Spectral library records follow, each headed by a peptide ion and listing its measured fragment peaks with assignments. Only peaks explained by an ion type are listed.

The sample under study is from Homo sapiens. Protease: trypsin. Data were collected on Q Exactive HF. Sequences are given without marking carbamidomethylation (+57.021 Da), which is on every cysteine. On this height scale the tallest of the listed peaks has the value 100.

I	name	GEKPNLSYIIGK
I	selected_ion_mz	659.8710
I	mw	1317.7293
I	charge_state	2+
Peak m/z	I(rel)	ion
129.102	100	y1-H2O
130.086	8	y1-NH3
136.076	20	imm(Y)
147.113	14	y1
159.076	5	a2
169.061	6	b2-H2O
204.134	21	y2
317.219	10	y3
566.841	5	y10²⁺
688.368	7	int(PNLSYI)
889.436	5	b8
1004.578	37	y9
Probability: 99%